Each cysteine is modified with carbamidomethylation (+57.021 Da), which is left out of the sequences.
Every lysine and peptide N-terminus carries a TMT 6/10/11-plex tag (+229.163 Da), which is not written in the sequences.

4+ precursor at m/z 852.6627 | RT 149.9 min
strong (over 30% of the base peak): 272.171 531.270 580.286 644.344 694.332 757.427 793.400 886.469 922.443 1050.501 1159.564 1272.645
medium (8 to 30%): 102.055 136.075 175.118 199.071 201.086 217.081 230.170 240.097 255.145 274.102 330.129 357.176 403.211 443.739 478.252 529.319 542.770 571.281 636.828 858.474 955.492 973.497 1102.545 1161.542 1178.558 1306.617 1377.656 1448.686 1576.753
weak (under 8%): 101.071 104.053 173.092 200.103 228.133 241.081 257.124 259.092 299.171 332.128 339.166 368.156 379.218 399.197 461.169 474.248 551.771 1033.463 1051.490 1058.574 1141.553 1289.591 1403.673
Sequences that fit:
1) VAEDLESEGLMAEEVQAAQQQEVYGAMPR (99%)
Mods: only the fixed ones
Molecular formula: C141[13C]4H232N37[15N]O52S2
Precursor mass error: -0.2 ppm
Source protein: Spectrin alpha, non-erythrocytic 1 (SPTAN1, A0ABI8AFI9)
Position in protein: 1153-1181
Species: Felis catus
Measured neutral mass: 3406.622 Da
Ion assignments: 175.118 -> y1, 272.171 -> y2, 403.211 -> y3, 474.248 -> y4, 531.270 -> y5, 694.332 -> y6, 793.400 -> y7, 922.443 -> y8, 1050.501 -> y9, 1178.558 -> y10, 1306.617 -> y11, 1377.656 -> y12, 1448.686 -> y13, 1576.753 -> y14, 529.319 -> b3, 644.344 -> b4, 757.427 -> b5, 886.469 -> b6, 973.497 -> b7, 1102.545 -> b8, 1159.564 -> b9, 1272.645 -> b10, 255.145 -> y2-NH3, 1161.542 -> y10-NH3, 1289.591 -> y11-NH3, 955.492 -> b7-H2O, 1141.553 -> b9-H2O, 858.474 -> a6, 173.092 -> int(AE-CO), 199.071 -> int(ES-H2O), 200.103 -> int(QA), 201.086 -> int(AE), 217.081 -> int(ES), 228.133 -> int(VQ), 241.081 -> int(EE-H2O), 257.124 -> int(QQ), 259.092 -> int(EE), 274.102 -> int(SEG), 299.171 -> int(VQA), 330.129 -> int(AEE), 332.128 -> int(MAE), 339.166 -> int(EVQ-H2O), 357.176 -> int(EVQ), 399.197 -> int(QAAQ), 461.169 -> int(MAEE), 101.071 -> immonium Q, 102.055 -> immonium E, 104.053 -> immonium M, 136.075 -> immonium Y, 230.170 -> cleaved tag

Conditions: Sampled organism(s): Felis catus. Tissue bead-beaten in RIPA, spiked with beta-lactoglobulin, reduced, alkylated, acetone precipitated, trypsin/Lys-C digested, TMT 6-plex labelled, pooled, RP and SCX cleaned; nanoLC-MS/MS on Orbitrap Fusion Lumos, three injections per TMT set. Conditions of this sample: material: kidney cortex. The proteins underwent trypsin digestion. Instrument = Orbitrap Fusion Lumos.